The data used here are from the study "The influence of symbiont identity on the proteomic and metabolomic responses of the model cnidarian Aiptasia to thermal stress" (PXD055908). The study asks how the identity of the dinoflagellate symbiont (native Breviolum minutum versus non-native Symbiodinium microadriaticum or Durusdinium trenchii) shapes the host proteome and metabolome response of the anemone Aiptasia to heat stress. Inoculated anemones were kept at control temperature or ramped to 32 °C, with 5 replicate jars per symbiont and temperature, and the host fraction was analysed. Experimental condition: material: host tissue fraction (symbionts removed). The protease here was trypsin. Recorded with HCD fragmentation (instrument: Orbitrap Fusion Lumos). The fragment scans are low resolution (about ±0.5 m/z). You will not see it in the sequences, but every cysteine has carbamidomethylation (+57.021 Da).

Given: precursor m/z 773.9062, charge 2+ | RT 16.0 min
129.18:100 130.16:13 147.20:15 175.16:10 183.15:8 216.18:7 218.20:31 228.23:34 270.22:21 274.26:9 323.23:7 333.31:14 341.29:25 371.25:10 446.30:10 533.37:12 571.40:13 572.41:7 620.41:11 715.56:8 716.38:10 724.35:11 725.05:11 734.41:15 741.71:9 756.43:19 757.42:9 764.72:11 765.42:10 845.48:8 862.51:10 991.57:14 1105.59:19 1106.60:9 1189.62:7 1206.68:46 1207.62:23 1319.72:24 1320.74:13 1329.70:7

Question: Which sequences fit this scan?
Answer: VKITNEQNSSLDAK
Match confidence: 99%

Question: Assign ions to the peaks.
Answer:
- 129.18: y_1-18
- 147.20: y_1
- 218.20: y_2
- 228.23: b_2
- 323.23: b_3-18
- 333.31: y_3
- 341.29: b_3
- 446.30: y_4
- 533.37: y_5
- 620.41: y_6
- 715.56: y_13-18^2+
- 716.38: y_7-18
- 724.35: y_13^2+
- 734.41: y_7
- 845.48: y_8-17
- 862.51: y_8
- 991.57: y_9
- 1105.59: y_10
- 1106.60: y_10 isotope
- 1189.62: y_11-17
- 1206.68: y_11
- 1207.62: y_11 isotope
- 1319.72: y_12
- 1320.74: y_12 isotope
- 1329.70: b_12

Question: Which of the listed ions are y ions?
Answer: y1, y2, y3, y4, y5, y6, y7, y8, y9, y10, y11, y12 and y13.